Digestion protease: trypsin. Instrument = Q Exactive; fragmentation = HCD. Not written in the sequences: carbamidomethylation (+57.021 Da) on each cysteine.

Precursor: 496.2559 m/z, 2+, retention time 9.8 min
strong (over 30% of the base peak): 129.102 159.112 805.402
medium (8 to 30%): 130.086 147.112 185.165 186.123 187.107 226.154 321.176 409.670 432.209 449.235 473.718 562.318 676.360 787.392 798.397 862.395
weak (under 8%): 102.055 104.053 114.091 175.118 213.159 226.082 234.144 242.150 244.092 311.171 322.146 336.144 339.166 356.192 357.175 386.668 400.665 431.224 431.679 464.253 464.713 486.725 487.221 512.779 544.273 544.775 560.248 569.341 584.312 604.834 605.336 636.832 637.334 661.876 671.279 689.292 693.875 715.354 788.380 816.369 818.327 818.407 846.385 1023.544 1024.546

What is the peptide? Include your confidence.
{"SVENLQSSK": 0.99}

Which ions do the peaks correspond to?
y1 = 147.112; y2 = 234.144; y3 = 321.176; y4 = 449.235; y5 = 562.318; y6 = 676.360; y7 = 805.402; b2 = 187.107; y1-H2O = 129.102; y1-NH3 = 130.086; y4-H2O = 431.224; y4-NH3 = 432.209; y7-H2O = 787.392; y7-NH3 = 788.380; a2 = 159.112; int EN-H2O = 226.082; int LQ = 242.150; int EN = 244.092; int ENL-H2O = 339.166; int NLQ = 356.192; int ENL = 357.175; imm E = 102.055